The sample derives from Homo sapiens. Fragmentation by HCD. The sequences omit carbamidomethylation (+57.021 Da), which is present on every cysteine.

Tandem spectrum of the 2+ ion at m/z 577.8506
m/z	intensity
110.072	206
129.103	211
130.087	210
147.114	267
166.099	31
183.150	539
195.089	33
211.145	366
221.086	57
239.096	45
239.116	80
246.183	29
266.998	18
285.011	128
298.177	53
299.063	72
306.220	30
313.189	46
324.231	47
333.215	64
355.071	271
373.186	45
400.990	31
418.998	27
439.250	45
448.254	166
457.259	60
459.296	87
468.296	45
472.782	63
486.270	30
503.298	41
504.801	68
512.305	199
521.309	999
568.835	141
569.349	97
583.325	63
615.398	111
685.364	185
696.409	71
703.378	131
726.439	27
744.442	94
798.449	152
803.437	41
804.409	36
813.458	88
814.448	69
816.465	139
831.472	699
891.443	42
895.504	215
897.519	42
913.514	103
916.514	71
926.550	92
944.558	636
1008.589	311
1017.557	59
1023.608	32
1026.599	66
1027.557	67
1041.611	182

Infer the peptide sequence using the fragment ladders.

The precursor m/z of 577.8506 at charge 2+ translates to a neutral mass of 1153.687 Da.

y series, read from the C-terminus, starting from water plus a proton (19.018):
y1 147.114: +128.096 = K
y(n) 459.296: +312.182 = a gap that this step does not resolve
y(n) 615.398: +156.102 = R
y(n) 744.442: +129.044 = E
y(n) 831.472: +87.030 = S
y(n) 944.558: +113.086 = L/I
y(n) 1041.611: +97.053 = P
Taking the last y ion from MH+ leaves 113.08 = L/I

b ions read from the N-terminal end; the starting point is a proton (1.007):
b2 211.145: +210.138 = a gap, perhaps L/I + P
b3 324.231: +113.086 = L/I
b(n) 696.409: +372.178 = a gap consistent with W + W
b(n) 1008.589: +312.180 = a gap that this step does not resolve
Gap between the last b ion and the whole peptide (MH+, less water): 128.09 = K

Putting the steps together: LPLSER[312.180]K. This is not a full sequence. L is written for L/I.

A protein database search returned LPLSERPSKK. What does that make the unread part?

- PSK: calculated 312.180, observed 312.180
Total: 1153.682 Da calculated, 1153.687 Da from the precursor.

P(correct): 99%
Labelled peaks:
147.11: y1 +K
459.30: y4 +PSK
615.40: y5 +R
744.44: y6 +E
831.47: y7 +S
944.56: y8 +L
472.78: y8++
1041.61: y9 +P
521.31: y9++
211.15: b2 +LP
324.23: b3 +L
696.41: b6 +SER
1008.59: b9 +PSK
504.80: b9++
129.10: y1-H2O
130.09: y1-NH3
813.46: y7-H2O
814.45: y7-NH3
926.55: y8-H2O
1023.61: y9-H2O
512.31: y9-H2O++
306.22: b3-H2O
183.15: a2
298.18: internal PLS
313.19: internal PSK
373.19: internal SER
486.27: internal LSER
583.33: internal PLSER